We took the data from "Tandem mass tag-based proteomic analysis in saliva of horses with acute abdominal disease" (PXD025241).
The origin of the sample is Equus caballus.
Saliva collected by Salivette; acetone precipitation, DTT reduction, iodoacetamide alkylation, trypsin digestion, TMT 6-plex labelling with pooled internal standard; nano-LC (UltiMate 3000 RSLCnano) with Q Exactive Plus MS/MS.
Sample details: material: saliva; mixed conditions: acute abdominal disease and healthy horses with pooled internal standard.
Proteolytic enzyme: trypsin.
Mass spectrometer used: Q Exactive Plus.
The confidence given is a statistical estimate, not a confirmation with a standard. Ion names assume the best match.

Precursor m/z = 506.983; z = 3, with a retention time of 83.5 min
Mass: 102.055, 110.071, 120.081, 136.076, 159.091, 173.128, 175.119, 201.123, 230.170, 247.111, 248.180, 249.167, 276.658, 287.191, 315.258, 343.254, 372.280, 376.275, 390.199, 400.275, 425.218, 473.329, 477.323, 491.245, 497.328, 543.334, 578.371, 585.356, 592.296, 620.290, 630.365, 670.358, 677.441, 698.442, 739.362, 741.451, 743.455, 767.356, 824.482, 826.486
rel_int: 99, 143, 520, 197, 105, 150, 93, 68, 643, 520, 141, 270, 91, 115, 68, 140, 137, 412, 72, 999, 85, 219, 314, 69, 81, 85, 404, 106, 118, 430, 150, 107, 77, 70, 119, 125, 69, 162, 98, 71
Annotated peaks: y(1) 376.275; y(2) 477.323; y(3) 578.371; y(4) 677.441; b(1) 287.191; b(2) 400.275; b(3) 497.328; b(5) 741.451; b(6)-18 824.482; a(2) 372.280; TV-28 internal 173.128; TV internal 201.123; immonium F 120.081; cleaved tag 230.170
Candidates, best first:
- [TMT6plex]-GLPPFTVTTK[TMT6plex]: very high
PTMs: a TMT 6/10/11-plex tag on the N-terminus and a TMT 6/10/11-plex tag on K10
Matched intensity: 52%
Bond coverage: 8 of 9
Organism: Equus caballus
Measured neutral mass: 1517.927 Da